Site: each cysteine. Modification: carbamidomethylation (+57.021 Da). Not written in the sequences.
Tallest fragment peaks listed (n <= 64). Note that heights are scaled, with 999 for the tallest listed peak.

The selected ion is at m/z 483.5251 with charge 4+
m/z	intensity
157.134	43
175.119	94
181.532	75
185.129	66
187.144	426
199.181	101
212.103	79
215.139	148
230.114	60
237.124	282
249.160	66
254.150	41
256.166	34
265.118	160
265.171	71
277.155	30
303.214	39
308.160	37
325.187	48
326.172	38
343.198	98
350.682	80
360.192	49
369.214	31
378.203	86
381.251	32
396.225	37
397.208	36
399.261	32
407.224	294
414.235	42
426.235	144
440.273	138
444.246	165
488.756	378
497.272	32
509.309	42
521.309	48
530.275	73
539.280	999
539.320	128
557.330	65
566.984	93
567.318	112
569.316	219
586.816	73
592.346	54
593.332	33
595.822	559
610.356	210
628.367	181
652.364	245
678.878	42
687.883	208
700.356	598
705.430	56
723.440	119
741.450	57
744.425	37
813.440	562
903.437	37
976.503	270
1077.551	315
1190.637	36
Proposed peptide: TIQTIALITYLMEHKR [99%]
Chemical formula: C87H147N23O24S
Calculated monoisotopic mass: 1930.0710 Da
Share of listed intensity explained: 89%
Measured neutral mass: 1930.071 Da
Order not shown by the fragments: T1-I2
Peak identities:
mz,ion
175.119,y1
303.214,y2
440.273,y3
569.316,y4
700.356,y5
350.682,y5^2
813.440,y6
407.224,y6^2
976.503,y7
488.756,y7^2
326.172,y7^3
1077.551,y8
539.280,y8^2
1190.637,y9
595.822,y9^2
652.364,y10^2
687.883,y11^2
744.425,y12^2
215.139,b2
343.198,b3
444.246,b4
557.330,b5
628.367,b6
741.450,b7
530.275,y8-18^2
586.816,y9-18^2
678.878,y11-18^2
325.187,b3-18
426.235,b4-18
539.320,b5-18
610.356,b6-18
723.440,b7-18
187.144,a2
157.134,internal IA-28
185.129,internal IA
212.103,internal QT-18
230.114,internal QT
237.124,internal TY-28
249.160,internal YL-28
265.118,internal TY
277.155,internal YL
360.192,internal ITY-18
378.203,internal ITY
399.261,internal TIAL
414.235,internal QTIA

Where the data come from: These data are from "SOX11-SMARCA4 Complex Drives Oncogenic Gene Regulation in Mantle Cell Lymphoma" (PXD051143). Sample: Homo sapiens. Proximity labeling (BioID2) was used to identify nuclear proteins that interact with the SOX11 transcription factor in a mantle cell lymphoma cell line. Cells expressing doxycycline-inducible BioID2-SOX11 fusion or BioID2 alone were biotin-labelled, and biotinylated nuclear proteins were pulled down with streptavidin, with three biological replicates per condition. The enzyme used for digestion was trypsin. Instrument used: Orbitrap Fusion Lumos. Fragmentation used: HCD.